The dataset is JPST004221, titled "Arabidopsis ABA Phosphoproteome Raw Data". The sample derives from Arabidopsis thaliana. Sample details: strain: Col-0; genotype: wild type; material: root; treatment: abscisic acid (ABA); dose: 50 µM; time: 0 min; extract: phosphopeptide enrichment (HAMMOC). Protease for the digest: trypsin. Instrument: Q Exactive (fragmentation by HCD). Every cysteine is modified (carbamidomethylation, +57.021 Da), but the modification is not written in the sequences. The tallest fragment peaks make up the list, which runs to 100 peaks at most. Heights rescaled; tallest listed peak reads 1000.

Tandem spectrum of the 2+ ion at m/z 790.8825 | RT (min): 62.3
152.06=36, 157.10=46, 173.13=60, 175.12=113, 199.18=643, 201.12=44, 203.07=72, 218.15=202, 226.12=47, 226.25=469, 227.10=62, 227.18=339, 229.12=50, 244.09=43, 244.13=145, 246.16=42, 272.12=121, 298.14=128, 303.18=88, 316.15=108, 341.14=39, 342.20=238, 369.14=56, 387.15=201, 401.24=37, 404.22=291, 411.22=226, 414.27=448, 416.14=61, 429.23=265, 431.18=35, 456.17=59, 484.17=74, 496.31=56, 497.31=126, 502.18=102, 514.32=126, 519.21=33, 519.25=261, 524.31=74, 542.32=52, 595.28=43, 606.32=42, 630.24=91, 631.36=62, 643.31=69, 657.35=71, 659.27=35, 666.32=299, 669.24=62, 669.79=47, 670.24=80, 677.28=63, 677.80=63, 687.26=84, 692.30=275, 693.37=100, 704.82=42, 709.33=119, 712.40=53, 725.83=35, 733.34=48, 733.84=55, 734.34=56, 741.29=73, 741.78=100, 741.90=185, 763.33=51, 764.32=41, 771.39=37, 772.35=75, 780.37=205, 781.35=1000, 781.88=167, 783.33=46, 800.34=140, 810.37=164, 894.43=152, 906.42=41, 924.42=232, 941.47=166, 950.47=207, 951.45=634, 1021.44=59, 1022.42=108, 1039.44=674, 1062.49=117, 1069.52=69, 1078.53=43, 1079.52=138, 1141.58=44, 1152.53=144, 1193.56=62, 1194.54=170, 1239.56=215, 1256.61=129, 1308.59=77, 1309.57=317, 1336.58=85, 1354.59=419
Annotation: 218.15 (y2), 414.27 (y4), 595.28 (y5), 709.33 (y6), 810.37 (y7), 924.42 (y8), 1039.44 (y9), 1152.53 (y10), 1239.56 (y11), 1354.59 (y12), 677.80 (y12(2+)), 734.34 (y13(2+)), 227.18 (b2), 342.20 (b3), 429.23 (b4), 542.32 (b5), 657.35 (b6), 771.39 (b7), 201.12 (y2-17), 497.31 (y5-98), 692.30 (y6-17), 712.40 (y7-98), 941.47 (y9-98), 1021.44 (y9-18), 1022.42 (y9-17), 1141.58 (y11-98), 1256.61 (y12-98), 1336.58 (y12-18), 725.83 (y13-17(2+)), 411.22 (b4-18), 524.31 (b5-18), 1069.52 (b10-98), 199.18 (a2), 401.24 (a4), 514.32 (a5), 741.90 (prec-98(2+)), 781.88 (prec-18(2+)), 203.07 (int DS), 229.12 (int LD), 298.14 (int LDS-18), 316.15 (int LDS), 431.18 (int DSID)
Candidate peptides: {"LLDSIDNTNT[Phospho]PVAK": 0.99}
Mods: phosphorylation on T10
Residues the ladder does not order: P11-V12, A13-K14